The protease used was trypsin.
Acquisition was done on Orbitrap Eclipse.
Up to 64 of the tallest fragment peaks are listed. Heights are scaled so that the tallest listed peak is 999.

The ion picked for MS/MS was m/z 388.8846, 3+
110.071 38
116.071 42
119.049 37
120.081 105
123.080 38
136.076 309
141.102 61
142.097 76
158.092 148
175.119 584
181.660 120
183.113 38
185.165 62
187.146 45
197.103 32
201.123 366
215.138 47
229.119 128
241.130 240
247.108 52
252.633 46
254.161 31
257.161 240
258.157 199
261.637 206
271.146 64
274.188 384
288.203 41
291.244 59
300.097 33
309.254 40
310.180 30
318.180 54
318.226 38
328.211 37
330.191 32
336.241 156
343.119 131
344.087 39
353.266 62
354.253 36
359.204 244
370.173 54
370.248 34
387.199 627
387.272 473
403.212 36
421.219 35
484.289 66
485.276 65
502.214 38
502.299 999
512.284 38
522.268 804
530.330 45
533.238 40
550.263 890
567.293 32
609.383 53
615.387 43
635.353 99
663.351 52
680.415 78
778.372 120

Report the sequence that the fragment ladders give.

A neutral mass of 1163.632 Da follows from the precursor at m/z 388.8846 with charge 3+.

y ladder (C-terminus first), start = water + proton (19.018):
y1 175.119: +156.101 = R
y2 274.188: +99.069 = V
y3 387.272: +113.084 = L/I
y4 502.299: +115.027 = D
y5 615.387: +113.088 = L/I
Whole peptide (MH+) minus the last y ion: 549.25 = an unresolved gap

b ladder, starting at 1.007 for a proton, read from the N-terminus:
b2 258.157: +257.150 = tentatively E + K, or R + T, order unknown
b3 387.199: +129.042 = E
b4 550.263: +163.064 = Y
b5 663.351: +113.088 = L/I
b6 778.372: +115.021 = D
Mass difference, last b ion to MH+ minus H2O: 368.26 = an unresolved gap

Putting the steps together: {257.150}EYLDLVR. This is not a full sequence. Read L as L or I.

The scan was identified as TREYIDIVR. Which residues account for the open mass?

257.150 = TR (calculated 257.149)
Whole peptide: calculated 1163.630 Da, measured 1163.632.

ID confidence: high, 99%
Peak labels:
136.076,Y immonium
158.092,y1-17
175.119,y1
201.123,int ID-28
229.119,int ID
241.130,b2-17
257.161,y2-17
258.157,b2
274.188,y2
359.204,a3
370.173,b3-17
370.248,y3-17
387.199,b3
387.272,y3
484.289,y4-18
485.276,y4-17
502.299,y4
522.268,a4
533.238,b4-17
550.263,b4
615.387,y5
635.353,a5
663.351,b5
778.372,b6